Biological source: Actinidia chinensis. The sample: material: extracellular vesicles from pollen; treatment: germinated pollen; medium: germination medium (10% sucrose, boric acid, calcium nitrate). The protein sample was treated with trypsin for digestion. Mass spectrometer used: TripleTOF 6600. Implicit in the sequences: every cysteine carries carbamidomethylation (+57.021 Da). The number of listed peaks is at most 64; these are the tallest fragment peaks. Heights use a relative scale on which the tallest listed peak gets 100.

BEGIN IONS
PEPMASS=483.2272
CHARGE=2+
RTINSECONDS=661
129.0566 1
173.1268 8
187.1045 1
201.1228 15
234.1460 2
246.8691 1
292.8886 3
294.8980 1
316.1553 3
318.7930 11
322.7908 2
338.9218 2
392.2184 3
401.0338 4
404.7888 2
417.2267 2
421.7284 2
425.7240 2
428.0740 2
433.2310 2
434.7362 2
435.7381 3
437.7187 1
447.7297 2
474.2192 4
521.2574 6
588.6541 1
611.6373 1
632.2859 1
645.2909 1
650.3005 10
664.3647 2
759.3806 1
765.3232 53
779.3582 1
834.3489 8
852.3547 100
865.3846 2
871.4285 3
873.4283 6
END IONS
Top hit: ISDEEASSK
Posterior probability: 99%
Lower-ranked matches: nothing close
Theoretical neutral mass: 964.4349 Da | Precursor mass error: +5.1 ppm | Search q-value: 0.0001 | Protein match: Protein arginine N-methyltransferase (CEY00_Acc29246, A0A2R6PJ58) | Taxon: Actinidia chinensis | Neutral mass: 964.440 Da
What each peak is: 173.1268 [a2], 201.1228 [b2], 234.1460 [y2], 316.1553 [b3], 392.2184 [y4], 474.2192 [parent-H2O++], 521.2574 [y5], 632.2859 [y6-H2O], 650.3005 [y6], 765.3232 [y7], 834.3489 [y8-H2O], 852.3547 [y8]